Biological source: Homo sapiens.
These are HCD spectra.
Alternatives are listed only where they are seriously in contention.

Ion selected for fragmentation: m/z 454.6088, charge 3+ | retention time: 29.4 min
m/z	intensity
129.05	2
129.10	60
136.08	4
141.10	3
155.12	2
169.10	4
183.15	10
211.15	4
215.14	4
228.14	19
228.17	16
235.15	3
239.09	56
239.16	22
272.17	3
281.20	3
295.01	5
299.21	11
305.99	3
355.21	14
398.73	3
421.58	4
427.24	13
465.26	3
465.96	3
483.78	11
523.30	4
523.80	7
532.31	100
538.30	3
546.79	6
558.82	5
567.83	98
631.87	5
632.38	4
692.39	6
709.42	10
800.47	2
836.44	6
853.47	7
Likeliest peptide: VKAPLGSPSPRPR, firm, 99%
Precursor mass error: +7.8 ppm
Species: Homo sapiens
Residues the ladder does not order: P8-R11, P12-R13
Fragment matches: [(141.10, "b3-H2O++"), (169.10, "internal AP"), (211.15, "b2-NH3"), (228.17, "b2"), (272.17, "y2"), (281.20, "b3-H2O"), (299.21, "b3"), (355.21, "y6++"), (398.73, "y7++"), (421.58, "y12+++"), (427.24, "y8++"), (483.78, "y9++"), (523.30, "y10-H2O++"), (532.31, "y10++"), (558.82, "y11-H2O++"), (567.83, "y11++"), (631.87, "y12++"), (692.39, "y6-NH3"), (709.42, "y6"), (836.44, "y8-NH3"), (853.47, "y8")]